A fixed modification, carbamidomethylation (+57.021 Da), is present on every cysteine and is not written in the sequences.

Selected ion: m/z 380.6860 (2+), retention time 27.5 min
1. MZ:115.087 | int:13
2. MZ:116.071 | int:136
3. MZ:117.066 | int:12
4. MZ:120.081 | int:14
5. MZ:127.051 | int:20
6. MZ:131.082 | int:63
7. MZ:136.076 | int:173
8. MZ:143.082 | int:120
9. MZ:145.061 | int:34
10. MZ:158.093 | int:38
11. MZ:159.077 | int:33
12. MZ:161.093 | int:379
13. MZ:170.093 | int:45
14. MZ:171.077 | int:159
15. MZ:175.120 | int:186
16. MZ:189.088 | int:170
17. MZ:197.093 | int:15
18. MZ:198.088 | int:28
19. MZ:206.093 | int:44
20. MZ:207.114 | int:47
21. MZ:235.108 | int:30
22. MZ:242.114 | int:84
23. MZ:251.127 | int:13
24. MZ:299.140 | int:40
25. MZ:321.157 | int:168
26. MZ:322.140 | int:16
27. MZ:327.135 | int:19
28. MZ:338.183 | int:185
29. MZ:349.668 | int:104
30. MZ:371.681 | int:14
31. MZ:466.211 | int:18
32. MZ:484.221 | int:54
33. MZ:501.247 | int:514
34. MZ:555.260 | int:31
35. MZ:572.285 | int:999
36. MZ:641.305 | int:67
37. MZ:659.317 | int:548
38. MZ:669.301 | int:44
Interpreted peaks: 175.120 is y1 +R; 338.183 is y2 +Y; 501.247 is y3 +Y; 572.285 is y4 +A; 659.317 is y5 +S; 189.088 is b2 +TS; 158.093 is y1-NH3; 321.157 is y2-NH3; 484.221 is y3-NH3; 555.260 is y4-NH3; 641.305 is y5-H2O; 171.077 is b2-H2O; 242.114 is b3-H2O; 161.093 is a2; 371.681 is precursor-H2O++; 131.082 is internal SA-CO; 159.077 is internal SA; 207.114 is internal AY-CO; 235.108 is internal AY; 299.140 is internal YY-CO; 322.140 is internal SAY; 327.135 is internal YY; 136.076 is immonium Y
Leading candidate: TSAYYR
Match probability: 0.99
Modified residues: none
Chemical formula: C34H49N9O11
Calculated mass: 759.3552 Da
Backbone bonds with an ion: 5 of 5
Order taken from the database: none

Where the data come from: Sample origin: Homo sapiens. Frag. method: HCD.